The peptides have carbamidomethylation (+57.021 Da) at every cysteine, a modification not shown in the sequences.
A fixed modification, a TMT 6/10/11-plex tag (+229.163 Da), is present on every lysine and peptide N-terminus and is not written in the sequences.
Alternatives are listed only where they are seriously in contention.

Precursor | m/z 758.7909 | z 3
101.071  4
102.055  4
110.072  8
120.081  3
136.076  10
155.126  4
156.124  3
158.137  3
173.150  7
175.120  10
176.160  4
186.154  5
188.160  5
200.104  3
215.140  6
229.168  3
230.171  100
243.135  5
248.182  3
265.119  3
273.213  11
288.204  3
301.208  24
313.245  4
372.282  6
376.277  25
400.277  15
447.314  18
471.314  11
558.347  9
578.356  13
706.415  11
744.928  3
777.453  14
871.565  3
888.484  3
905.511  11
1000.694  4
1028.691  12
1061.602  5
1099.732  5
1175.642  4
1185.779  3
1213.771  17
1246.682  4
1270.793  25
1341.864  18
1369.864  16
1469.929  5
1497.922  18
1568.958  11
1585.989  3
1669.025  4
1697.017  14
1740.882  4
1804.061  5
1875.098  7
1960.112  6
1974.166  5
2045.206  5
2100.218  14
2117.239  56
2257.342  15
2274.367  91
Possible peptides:
1. AVASLKANGVQAQMAK (confidence 99%)
Modifications: only the fixed ones
Chemical formula: C91[13C]12H179N24[15N]3O27S
Mass error: +0.5 ppm
Explained intensity: 73%
Backbone bonds with an ion: 14 of 15
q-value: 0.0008
Source protein: RNA-binding motif, single-stranded-interacting protein 3 (RBMS3, Q6XE24)
Residues: 118-133
Order not fixed by the main ion series: L5-K6
Peak annotations:
230.171: intact tag
2274.367: parent
376.277: y1
1270.793: b9
301.208: b1
1497.922: b11
447.314: y2
1341.864: a10
1213.771: b8
1369.864: b10
400.277: b2
777.453: y5
1697.017: b13
578.356: y3
1028.691: b6
905.511: y6
273.213: a1
706.415: y4
1568.958: b12
471.314: b3
558.347: b4
1875.098: y14
372.282: a2
1061.602: y8
1469.929: a11
1099.732: b7
1974.166: y15
1804.061: y13
1246.682: y10
101.071: immonium Q
1000.694: a6
1175.642: y9
1669.025: a13
888.484: y6-NH3
1185.779: a8
200.104: internal-QA

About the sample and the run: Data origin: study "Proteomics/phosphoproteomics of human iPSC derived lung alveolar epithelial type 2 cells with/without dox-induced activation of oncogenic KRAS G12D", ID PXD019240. The sample originates from Homo sapiens. Recorded for this sample: strain: iPSC line with NKX2-1 GFP and SFTPC tdTomato reporters; material: iPSC-derived alveolar epithelial type 2 cells; genotype: doxycycline-inducible KRAS G12D in AAVS1; extract: whole proteome; tmt mix: doxycycline vs vehicle. The proteins were cleaved with trypsin. The experiment used Q Exactive HF-X as its mass spectrometer. Where isotope peaks gave a fragment's charge, it was converted to its singly charged m/z.